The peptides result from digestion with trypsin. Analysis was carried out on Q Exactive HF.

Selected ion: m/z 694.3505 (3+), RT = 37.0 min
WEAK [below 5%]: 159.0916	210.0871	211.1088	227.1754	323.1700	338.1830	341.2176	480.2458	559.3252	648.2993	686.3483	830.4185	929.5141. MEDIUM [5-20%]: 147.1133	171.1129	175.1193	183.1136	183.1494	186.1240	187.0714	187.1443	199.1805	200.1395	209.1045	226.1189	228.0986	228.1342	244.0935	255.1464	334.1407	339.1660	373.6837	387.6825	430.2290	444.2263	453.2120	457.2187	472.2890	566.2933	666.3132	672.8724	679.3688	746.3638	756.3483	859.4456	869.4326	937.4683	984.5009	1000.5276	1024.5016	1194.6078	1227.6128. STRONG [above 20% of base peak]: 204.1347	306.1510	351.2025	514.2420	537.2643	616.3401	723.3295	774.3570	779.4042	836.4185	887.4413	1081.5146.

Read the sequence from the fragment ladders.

Precursor record: m/z 694.3505 | charge 3+ | neutral mass 2080.030 Da.

y series, read from the C-terminus, starting from water plus a proton (19.018):
y1 147.1133: +128.0955 = K
y2 204.1347: +57.0214 = G
y3 351.2025: +147.0678 = F
y4 480.2458: +129.0433 = E
y5 537.2643: +57.0185 = G
y6 666.3132: +129.0489 = E
y7 723.3295: +57.0163 = G
y8 836.4185: +113.0890 = L/I
y9 937.4683: +101.0498 = T
y10 1024.5016: +87.0333 = S
y11 1081.5146: +57.0130 = G
y12 1194.6078: +113.0932 = L/I
Mass difference, last y ion to MH+: 886.43 = a gap that this step does not resolve

Here is the b series, read from the N-terminus and starting from a proton (1.007):
b2 209.1045: +208.0972 = possibly A + H
b4 457.2187: +248.1142 = possibly F + T
b5 514.2420: +57.0233 = G
b7 774.3570: +260.1150 = possibly L/I + M(+15.99), or P + Y
b8 887.4413: +113.0843 = L/I
b9 1000.5276: +113.0863 = L/I

Reading, N- to C-terminus: [208.0972 Da][248.1142 Da]G[260.1150 Da]LLGSTLGEGEFGK (unresolved stretches are given as masses). L = Leu or Ile.

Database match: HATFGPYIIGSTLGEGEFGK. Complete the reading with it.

HA accounts for the 208.0972 gap (calc. 208.096).
TF accounts for the 248.1142 gap (calc. 248.116).
PY accounts for the 260.1150 gap (calc. 260.116).
The peptide's calculated mass is 2080.027 Da.

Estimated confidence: 99%
Peaks accounted for: {"y1": 147.1133, "y2": 204.1347, "y3": 351.2025, "y4": 480.2458, "y5": 537.2643, "y6": 666.3132, "y7": 723.3295, "y8": 836.4185, "y9": 937.4683, "y10": 1024.5016, "y11": 1081.5146, "y12": 1194.6078, "b2": 209.1045, "b4": 457.2187, "b5": 514.2420, "b6^2+": 306.1510, "b7": 774.3570, "b7^2+": 387.6825, "b8": 887.4413, "b8^2+": 444.2263, "b9": 1000.5276, "y2-H2O": 186.1240, "y6-H2O": 648.2993, "b7-H2O": 756.3483, "b8-H2O": 869.4326, "b12-H2O": 1227.6128, "a7": 746.3638, "a8": 859.4456, "internal-IG": 171.1129, "internal-GE": 187.0714, "internal-II-CO": 199.1805, "internal-II": 227.1754, "internal-GEG": 244.0935, "internal-GEF": 334.1407}